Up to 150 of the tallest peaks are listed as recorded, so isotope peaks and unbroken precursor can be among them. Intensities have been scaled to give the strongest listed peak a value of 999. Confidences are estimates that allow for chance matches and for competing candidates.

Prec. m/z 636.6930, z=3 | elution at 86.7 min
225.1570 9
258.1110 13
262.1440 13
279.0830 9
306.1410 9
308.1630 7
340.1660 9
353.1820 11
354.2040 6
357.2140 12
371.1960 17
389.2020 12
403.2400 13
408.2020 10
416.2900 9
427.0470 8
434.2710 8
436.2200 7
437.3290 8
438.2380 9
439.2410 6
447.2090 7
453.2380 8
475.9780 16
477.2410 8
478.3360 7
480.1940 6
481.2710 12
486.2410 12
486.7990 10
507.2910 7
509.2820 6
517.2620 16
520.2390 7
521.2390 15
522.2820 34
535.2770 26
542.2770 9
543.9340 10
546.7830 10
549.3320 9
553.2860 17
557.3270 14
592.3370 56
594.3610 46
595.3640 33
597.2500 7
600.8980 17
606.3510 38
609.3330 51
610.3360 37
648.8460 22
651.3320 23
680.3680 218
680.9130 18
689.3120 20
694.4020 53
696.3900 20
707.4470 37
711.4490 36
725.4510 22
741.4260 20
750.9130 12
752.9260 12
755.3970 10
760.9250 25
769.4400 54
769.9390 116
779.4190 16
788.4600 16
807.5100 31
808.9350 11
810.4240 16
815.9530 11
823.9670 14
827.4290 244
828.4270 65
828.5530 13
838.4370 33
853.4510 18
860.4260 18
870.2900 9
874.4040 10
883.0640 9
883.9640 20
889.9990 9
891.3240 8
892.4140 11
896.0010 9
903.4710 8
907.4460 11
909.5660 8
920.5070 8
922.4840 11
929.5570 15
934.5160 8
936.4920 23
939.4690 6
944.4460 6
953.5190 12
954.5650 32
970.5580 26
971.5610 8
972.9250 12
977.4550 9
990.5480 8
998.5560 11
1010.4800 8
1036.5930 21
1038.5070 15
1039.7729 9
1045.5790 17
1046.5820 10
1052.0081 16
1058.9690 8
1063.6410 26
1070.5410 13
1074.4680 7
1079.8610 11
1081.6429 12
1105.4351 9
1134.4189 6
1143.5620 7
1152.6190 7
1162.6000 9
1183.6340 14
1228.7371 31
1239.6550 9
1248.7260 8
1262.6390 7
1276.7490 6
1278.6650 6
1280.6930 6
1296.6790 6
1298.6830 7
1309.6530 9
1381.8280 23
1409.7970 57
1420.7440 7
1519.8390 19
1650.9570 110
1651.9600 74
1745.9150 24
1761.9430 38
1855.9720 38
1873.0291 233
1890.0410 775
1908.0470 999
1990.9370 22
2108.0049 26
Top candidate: EQIKLLNNKFASFIDK, near certain, 99%
Modified residues: none; Calculated mass: 1907.0516 Da; Mass error: +2.9 ppm; Matched intensity: 48%; Cleavages seen: 13 of 15; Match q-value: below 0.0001; Measured neutral mass: 1907.057 Da
Fragment assignments: 262.1440 is y2+ | 522.2820 is y4+ | 609.3330 is y5+ | 680.3680 is y6+ | 827.4290 is y7+ | 535.2770 is y9++ | 1183.6340 is y10+ | 1296.6790 is y11+ | 648.8460 is y11++ | 1409.7970 is y12+ | 769.4400 is y13++ | 1650.9570 is y14+ | 889.9990 is y15++ | 258.1110 is b2+ | 371.1960 is b3+ | 725.4510 is b6+ | 1081.6429 is b9+ | 823.9670 is b14++ | 1761.9430 is b15+ | 357.2140 is y3-H2O+ | 1278.6650 is y11-H2O+ | 696.3900 is y12-H2O++ | 1519.8390 is y13-H2O+ | 760.9250 is y13-NH3++ | 353.1820 is b3-H2O+ | 481.2710 is b4-H2O+ | 594.3610 is b5-H2O+ | 707.4470 is b6-H2O+ | 1063.6410 is b9-H2O+ | 606.3510 is b10-NH3++ | 1908.0470 is parent+ | 595.3640 is b5-H2O+ isotope | 610.3360 is y5+ isotope | 828.4270 is y7+ isotope | 1651.9600 is y14+ isotope

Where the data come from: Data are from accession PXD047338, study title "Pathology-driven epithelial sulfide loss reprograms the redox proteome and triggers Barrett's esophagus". Sample: Homo sapiens. Conditions of this sample: material: esophageal biopsy. The proteins were cleaved with trypsin. The measurements were made on timsTOF Pro 2.